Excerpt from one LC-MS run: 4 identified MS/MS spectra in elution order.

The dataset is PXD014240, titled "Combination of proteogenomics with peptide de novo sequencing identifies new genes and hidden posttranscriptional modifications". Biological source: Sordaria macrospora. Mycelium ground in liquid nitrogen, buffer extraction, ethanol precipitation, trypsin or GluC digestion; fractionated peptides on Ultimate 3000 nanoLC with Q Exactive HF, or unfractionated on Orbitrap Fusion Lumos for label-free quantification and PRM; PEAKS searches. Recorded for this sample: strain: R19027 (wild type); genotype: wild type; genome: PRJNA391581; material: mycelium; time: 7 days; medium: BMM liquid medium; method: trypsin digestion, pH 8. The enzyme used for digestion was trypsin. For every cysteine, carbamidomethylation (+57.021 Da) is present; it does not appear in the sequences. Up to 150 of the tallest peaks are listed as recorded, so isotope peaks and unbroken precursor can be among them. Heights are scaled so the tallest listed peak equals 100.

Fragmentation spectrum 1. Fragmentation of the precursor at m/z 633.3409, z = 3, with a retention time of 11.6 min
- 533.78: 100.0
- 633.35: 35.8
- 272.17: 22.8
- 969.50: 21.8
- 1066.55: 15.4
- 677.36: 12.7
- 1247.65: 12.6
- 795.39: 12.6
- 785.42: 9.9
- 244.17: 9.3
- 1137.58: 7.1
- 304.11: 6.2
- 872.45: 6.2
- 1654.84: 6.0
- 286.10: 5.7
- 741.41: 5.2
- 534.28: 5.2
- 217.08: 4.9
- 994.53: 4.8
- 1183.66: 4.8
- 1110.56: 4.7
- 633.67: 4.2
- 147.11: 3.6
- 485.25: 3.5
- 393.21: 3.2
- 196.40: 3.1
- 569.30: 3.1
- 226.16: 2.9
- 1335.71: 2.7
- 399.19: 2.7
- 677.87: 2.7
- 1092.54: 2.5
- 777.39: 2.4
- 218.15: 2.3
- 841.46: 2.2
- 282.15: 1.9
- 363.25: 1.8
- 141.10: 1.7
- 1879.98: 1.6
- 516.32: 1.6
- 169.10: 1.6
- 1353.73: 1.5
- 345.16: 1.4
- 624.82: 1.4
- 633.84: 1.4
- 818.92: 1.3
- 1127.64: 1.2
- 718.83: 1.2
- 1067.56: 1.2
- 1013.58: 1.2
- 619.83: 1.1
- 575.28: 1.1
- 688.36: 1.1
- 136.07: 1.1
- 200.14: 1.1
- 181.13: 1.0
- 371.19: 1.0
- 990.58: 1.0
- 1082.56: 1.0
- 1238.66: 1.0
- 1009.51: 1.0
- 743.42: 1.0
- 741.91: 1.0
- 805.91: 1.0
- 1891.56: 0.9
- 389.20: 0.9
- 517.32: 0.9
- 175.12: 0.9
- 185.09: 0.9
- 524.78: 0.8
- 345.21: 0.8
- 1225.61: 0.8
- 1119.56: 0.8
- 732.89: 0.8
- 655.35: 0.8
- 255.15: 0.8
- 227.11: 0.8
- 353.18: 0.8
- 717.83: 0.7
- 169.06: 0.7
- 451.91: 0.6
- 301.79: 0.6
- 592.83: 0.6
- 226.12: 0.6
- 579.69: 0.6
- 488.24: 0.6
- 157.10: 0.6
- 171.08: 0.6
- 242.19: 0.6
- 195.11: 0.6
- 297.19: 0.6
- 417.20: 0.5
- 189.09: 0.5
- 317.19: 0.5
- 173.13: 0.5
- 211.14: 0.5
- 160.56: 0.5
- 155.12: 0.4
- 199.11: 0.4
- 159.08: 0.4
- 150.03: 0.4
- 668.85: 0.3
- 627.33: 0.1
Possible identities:
* TDSIKPENGGTSRPITPK, confident
Modifications: none
Bonds covered: 8 of 17
From protein: Tricalbin (SMACR_02980, A0A8S8ZX74)
Location: 889-906
Measured neutral mass: 1897.001 Da
Order not shown by the fragments: T1-D2, P6-N8, G9-I15
Fragment assignments: {"147.11": "y1", "189.09": "a2", "217.08": "b2", "226.16": "y2-H2O", "244.17": "y2", "286.10": "b3-H2O", "304.11": "b3", "345.21": "y3", "389.20": "a4", "399.19": "b4-H2O", "417.20": "b4", "619.83": "y12-H2O++", "627.33": "precursor-H2O+++", "668.85": "y13-NH3++", "677.36": "y13++", "677.87": "y13++ isotope", "732.89": "y14-NH3++", "741.41": "y14++", "741.91": "y14++ isotope", "818.92": "b16-H2O++", "841.46": "y16++", "1013.58": "y10", "1238.66": "y12-H2O", "1335.71": "y13-H2O", "1353.73": "y13", "1654.84": "b16"}
Probable second peptide in the scan: KAPPSPISSEPR, 2+, precursor 633.34. Ions: y1 175.12, b2 200.14, y2 272.17, b3 297.19, y5 575.28, y6 688.36, y7 785.42, y8 872.45, y9 969.50, y10 1066.55, y11 1137.58

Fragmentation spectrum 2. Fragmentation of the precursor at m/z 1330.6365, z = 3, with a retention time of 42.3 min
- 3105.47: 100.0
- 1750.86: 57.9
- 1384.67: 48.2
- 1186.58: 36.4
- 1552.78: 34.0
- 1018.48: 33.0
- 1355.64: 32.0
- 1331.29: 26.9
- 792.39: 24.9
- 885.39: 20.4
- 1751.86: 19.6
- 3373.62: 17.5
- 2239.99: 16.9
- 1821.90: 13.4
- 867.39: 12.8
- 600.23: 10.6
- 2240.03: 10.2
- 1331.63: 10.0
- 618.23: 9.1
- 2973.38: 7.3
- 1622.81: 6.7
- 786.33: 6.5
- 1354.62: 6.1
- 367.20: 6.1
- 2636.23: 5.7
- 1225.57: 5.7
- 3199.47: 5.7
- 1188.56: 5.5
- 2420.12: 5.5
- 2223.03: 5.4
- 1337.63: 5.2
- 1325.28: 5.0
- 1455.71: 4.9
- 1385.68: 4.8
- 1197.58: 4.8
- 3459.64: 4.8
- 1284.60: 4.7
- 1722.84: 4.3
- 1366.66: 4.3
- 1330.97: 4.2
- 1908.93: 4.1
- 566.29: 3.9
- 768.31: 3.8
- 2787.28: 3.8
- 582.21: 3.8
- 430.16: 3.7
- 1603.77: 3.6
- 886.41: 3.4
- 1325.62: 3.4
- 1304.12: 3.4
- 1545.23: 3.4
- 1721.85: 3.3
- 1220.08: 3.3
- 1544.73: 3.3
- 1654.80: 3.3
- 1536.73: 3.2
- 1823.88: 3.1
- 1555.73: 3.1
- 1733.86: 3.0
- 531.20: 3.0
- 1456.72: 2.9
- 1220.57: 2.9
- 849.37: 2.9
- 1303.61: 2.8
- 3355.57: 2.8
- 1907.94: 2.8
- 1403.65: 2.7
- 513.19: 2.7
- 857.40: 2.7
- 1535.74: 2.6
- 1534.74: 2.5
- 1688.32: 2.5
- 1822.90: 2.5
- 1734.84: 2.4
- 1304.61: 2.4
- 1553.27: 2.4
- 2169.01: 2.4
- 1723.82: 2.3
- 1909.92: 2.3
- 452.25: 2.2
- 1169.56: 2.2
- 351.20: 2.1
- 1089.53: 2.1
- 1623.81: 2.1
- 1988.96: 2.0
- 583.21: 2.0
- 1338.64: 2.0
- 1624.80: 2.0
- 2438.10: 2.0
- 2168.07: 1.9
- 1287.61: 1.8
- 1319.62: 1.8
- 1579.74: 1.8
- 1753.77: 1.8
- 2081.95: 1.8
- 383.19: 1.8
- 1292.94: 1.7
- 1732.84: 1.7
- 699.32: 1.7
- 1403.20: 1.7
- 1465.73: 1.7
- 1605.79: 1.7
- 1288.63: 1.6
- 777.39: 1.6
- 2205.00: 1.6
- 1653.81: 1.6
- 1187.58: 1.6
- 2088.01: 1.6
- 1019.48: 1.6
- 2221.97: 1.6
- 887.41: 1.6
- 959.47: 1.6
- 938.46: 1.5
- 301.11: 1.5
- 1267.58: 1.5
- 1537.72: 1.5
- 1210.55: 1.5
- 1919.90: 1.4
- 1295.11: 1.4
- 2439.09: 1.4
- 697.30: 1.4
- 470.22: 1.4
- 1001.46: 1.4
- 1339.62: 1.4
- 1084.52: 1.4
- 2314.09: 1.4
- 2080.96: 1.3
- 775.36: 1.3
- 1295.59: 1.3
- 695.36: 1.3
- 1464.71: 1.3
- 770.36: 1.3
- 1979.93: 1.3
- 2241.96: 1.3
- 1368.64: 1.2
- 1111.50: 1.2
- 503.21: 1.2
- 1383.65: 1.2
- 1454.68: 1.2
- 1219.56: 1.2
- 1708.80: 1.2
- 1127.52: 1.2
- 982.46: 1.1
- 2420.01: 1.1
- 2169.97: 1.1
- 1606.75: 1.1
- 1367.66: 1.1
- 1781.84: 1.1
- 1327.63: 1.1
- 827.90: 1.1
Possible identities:
* DAGGETSPAVPKDEPKNESTASAPTPAPTPAPEPENTGFK, confident
Modifications: none
Bonds covered: 27 of 39
From protein: Acetyltransferase component of pyruvate dehydrogenase complex (SMACR_09047, A0A8S8ZK53)
Location: 126-165
Measured neutral mass: 3988.888 Da
Order not shown by the fragments: D1-G4, P8-A9, K12-D13, P15-K16, N17-E18, S19-T20, P32-E33, P34-E35, G38-K40
Fragment assignments: {"301.11": "b4", "351.20": "y3", "367.20": "APTP internal", "430.16": "b5", "452.25": "y4", "470.22": "PKDE internal", "503.21": "a6", "513.19": "b6-H2O", "531.20": "b6", "566.29": "y5", "600.23": "b7-H2O", "618.23": "b7", "768.31": "b9-H2O", "775.36": "y7-NH3", "786.33": "b9", "792.39": "y7", "857.40": "a10", "867.39": "b10-H2O", "885.39": "b10", "982.46": "b11", "1001.46": "y9-NH3", "1018.48": "y9", "1019.48": "y9 isotope", "1084.52": "y22++", "1089.53": "y10", "1111.50": "b23-H2O++", "1169.56": "y11-NH3", "1186.58": "y11", "1187.58": "y11 isotope", "1197.58": "y24-NH3++", "1210.55": "b25-H2O++", "1219.56": "b25++", "1225.57": "b13", "1287.61": "y12", "1295.11": "b27-NH3++", "1303.61": "b27++", "1304.12": "b27++ isotope", "1304.61": "b27++ 2nd isotope", "1354.62": "b14", "1366.66": "y13-H2O", "1367.66": "y13-H2O isotope", "1384.67": "y13", "1385.68": "y13 isotope", "1455.71": "y14", "1456.72": "y14 isotope", "1534.74": "y15-H2O", "1535.74": "y15-NH3", "1544.73": "y30-NH3++", "1545.23": "y30-NH3++ isotope", "1552.78": "y15", "1579.74": "b16", "1653.81": "y16", "1721.85": "y34-NH3++", "1732.84": "y17-H2O", "1733.86": "y17-NH3", "1750.86": "y17", "1751.86": "y17 isotope", "1821.90": "y18", "1822.90": "y18 isotope", "1908.93": "y19", "1909.92": "y19 isotope", "1979.93": "y20", "2168.07": "y22", "2169.01": "b22", "2223.03": "b23-NH3", "2240.03": "b23", "2420.12": "b25-H2O", "2438.10": "b25", "2439.09": "b25 isotope", "2636.23": "y26", "2787.28": "b29-NH3", "3105.47": "y30", "3355.57": "y33-NH3", "3459.64": "y34"}

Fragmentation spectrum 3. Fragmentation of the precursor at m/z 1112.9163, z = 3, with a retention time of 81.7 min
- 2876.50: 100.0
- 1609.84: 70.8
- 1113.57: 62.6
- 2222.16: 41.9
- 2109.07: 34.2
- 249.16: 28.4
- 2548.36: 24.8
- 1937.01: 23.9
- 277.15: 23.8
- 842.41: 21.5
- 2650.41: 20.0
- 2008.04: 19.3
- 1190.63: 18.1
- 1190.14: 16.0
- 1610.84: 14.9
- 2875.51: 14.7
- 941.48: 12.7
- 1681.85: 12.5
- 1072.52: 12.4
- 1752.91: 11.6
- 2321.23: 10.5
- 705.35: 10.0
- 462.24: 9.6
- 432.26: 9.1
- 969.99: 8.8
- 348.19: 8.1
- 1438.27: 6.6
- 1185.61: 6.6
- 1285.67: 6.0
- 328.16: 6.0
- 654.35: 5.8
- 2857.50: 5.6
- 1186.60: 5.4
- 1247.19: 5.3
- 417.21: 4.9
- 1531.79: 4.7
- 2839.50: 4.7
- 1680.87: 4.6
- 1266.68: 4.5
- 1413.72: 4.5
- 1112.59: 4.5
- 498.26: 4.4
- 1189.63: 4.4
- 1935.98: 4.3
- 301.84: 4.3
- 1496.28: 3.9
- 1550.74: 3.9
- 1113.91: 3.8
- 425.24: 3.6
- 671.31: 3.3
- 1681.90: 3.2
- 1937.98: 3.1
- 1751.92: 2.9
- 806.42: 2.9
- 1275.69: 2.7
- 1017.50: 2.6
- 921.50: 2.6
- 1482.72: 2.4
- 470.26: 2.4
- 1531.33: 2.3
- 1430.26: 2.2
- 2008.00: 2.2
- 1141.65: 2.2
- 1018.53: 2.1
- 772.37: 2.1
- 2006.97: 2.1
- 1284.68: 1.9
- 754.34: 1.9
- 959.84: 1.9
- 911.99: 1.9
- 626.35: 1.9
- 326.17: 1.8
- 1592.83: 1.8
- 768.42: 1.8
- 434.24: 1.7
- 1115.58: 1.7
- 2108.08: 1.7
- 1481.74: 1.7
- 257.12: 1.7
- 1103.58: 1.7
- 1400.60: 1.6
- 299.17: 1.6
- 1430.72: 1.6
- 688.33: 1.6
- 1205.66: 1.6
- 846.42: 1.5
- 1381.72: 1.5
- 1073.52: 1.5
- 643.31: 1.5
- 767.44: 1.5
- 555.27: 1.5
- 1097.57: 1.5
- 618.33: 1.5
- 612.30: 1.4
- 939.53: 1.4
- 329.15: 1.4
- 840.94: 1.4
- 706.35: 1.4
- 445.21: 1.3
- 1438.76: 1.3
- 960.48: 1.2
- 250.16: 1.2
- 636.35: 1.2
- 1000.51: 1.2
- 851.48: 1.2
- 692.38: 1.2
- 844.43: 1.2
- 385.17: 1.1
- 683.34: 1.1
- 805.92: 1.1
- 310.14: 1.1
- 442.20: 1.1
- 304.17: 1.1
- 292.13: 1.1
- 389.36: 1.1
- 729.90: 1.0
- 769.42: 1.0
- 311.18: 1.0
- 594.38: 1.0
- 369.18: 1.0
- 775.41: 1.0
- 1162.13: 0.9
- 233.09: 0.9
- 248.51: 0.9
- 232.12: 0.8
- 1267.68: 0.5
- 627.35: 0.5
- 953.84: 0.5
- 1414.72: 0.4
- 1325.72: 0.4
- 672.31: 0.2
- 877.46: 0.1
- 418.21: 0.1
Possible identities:
* YLANPETGLGVLTAGGAAAPVEVLMVHSADREK, confident
Modifications: none
Bonds covered: 24 of 32
From protein: Phenol 2-monooxygenase (SMACR_03046, A0A8S8ZU06)
Location: 512-544
Measured neutral mass: 3335.727 Da
Order not shown by the fragments: Y1-L2, P5-E6, G8-L9, P20-V21, A29-D30, R31-K33
Fragment assignments: {"249.16": "a2", "250.16": "a2 isotope", "257.12": "AGGA internal", "277.15": "b2", "299.17": "LAN internal", "326.17": "PVE internal", "348.19": "b3", "385.17": "PETG internal", "425.24": "PVEV internal", "432.26": "y3", "434.24": "a4", "442.20": "NPET internal", "445.21": "b4-NH3", "462.24": "b4", "498.26": "PETGL internal", "618.33": "y5", "671.31": "b6-NH3", "672.31": "b6-NH3 isotope", "688.33": "b6", "705.35": "y6", "706.35": "y6 isotope", "840.94": "y15++", "842.41": "y7", "911.99": "y17++", "941.48": "y8", "960.48": "y19-NH3++", "1072.52": "y9", "1073.52": "y9 isotope", "1097.57": "b11-H2O", "1115.58": "b11", "1185.61": "y10", "1189.63": "y24++", "1266.68": "y11-H2O", "1267.68": "y11-H2O isotope", "1284.68": "y11", "1413.72": "y12", "1414.72": "y12 isotope", "1438.27": "y29++", "1438.76": "y29++ isotope", "1592.83": "y14-NH3", "1609.84": "y14", "1610.84": "y14 isotope", "1680.87": "y15", "1751.92": "y16", "1937.01": "y19", "2008.04": "y20", "2109.07": "y21", "2222.16": "y22", "2321.23": "y23", "2548.36": "y26", "2857.50": "y29-H2O", "2875.51": "y29"}

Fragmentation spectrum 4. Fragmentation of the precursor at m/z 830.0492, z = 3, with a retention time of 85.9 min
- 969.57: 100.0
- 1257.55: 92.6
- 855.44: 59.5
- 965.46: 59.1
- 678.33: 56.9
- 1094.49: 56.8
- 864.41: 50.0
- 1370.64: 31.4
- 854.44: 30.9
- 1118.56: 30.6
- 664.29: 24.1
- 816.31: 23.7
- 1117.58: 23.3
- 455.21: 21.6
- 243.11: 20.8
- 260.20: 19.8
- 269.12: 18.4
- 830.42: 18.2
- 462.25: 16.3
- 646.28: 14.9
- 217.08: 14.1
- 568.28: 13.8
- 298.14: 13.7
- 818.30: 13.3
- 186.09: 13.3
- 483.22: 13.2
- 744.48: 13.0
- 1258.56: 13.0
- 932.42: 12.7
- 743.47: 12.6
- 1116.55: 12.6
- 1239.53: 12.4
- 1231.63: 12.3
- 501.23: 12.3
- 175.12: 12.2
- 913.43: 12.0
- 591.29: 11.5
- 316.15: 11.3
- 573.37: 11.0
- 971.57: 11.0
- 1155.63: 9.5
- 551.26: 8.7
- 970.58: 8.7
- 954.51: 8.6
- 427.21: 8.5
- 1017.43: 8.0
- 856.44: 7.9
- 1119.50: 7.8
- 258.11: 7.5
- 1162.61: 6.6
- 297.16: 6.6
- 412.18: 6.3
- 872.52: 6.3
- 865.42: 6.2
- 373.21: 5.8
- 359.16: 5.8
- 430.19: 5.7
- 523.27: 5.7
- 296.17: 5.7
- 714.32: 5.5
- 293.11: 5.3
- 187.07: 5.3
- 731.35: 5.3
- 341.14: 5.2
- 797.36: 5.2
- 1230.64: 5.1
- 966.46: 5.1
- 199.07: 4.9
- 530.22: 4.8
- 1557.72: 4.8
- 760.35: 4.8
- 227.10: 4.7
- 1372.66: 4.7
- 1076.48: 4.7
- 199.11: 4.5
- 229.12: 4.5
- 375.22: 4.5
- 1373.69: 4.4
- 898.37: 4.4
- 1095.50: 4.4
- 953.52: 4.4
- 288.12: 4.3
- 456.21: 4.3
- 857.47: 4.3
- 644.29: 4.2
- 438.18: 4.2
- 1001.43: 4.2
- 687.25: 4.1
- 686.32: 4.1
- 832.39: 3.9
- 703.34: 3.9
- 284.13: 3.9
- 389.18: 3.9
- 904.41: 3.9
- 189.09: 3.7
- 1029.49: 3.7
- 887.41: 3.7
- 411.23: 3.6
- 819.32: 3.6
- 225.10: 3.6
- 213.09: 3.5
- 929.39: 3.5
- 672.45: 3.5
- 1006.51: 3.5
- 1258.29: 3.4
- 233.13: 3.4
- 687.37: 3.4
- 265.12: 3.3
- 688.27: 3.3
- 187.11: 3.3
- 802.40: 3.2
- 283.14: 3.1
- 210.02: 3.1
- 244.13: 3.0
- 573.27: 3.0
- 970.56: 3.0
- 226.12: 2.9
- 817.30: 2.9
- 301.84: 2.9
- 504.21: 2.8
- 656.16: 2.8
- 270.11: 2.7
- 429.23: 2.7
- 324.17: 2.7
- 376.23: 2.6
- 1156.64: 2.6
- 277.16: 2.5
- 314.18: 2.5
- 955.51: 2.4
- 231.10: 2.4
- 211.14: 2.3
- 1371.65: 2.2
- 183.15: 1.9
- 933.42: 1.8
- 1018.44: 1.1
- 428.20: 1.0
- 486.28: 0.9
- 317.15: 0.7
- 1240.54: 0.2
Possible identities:
* AGETAAYPGNWLYETWSESDLK, confident
Modifications: none
Bonds covered: 16 of 21
From protein: MSC1 protein (SMACR_07332, A0A8S8ZCX6)
Location: 172-193
Measured neutral mass: 2487.126 Da
Order not shown by the fragments: A1-E3, P8-N10, L21-K22
Fragment assignments: {"187.07": "GE internal", "189.09": "SE-CO internal", "199.07": "SE-H2O internal", "213.09": "ET-H2O internal", "217.08": "SE internal", "226.12": "TAA-H2O internal", "229.12": "DL internal", "231.10": "ET internal", "244.13": "TAA internal", "258.11": "b3", "260.20": "y2", "265.12": "YE-CO internal", "269.12": "PGN internal", "293.11": "YE internal", "298.14": "SDL-H2O internal", "316.15": "SDL internal", "317.15": "SDL internal isotope", "341.14": "b4-H2O", "359.16": "b4", "375.22": "y3", "412.18": "b5-H2O", "430.19": "b5", "455.21": "PGNW internal", "456.21": "PGNW internal isotope", "462.25": "y4", "483.22": "b6-H2O", "501.23": "b6", "568.28": "PGNWL internal", "591.29": "y5", "646.28": "b7-H2O", "664.29": "b7", "678.33": "y6", "731.35": "PGNWLY internal", "864.41": "y7", "865.42": "y7 isotope", "904.41": "y15-NH3++", "932.42": "b10", "965.46": "y8", "966.46": "y8 isotope", "1076.48": "y9-H2O", "1094.49": "y9", "1095.50": "y9 isotope", "1239.53": "y10-H2O", "1240.54": "y10-H2O isotope", "1257.55": "y10", "1258.56": "y10 isotope", "1370.64": "y11", "1371.65": "y11 isotope"}